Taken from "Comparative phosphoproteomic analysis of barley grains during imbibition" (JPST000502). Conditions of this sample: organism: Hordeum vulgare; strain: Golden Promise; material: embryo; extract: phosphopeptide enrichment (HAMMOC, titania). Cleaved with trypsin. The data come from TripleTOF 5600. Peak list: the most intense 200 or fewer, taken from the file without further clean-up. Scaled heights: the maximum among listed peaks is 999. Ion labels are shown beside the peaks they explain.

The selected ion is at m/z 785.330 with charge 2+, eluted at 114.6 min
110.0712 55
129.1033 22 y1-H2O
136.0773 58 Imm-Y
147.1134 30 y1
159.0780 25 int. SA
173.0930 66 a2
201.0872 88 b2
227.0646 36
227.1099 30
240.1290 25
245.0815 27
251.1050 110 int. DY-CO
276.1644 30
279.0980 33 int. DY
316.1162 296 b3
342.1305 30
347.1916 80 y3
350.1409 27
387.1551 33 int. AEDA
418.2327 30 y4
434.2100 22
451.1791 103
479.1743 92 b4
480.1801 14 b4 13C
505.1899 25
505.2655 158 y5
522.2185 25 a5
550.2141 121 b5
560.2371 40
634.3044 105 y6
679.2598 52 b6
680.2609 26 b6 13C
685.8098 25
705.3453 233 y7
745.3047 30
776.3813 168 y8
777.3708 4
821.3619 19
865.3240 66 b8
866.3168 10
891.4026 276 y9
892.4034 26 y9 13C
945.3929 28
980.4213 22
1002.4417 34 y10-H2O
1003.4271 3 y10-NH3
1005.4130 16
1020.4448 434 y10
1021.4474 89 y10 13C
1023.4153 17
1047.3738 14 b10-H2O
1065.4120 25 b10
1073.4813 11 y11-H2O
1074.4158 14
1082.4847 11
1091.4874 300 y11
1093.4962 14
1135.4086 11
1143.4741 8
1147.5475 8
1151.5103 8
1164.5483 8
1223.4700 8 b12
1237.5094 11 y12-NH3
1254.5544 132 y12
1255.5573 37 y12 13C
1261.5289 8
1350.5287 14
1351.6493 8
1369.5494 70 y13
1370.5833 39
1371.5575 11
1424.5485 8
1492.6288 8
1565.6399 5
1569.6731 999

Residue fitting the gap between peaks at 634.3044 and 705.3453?
The spacing of 71.0409 matches alanine (A), whose residue mass is 71.0371.

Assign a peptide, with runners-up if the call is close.
AEDYAEDAAESAAEK
Estimated confidence: almost certain, 99%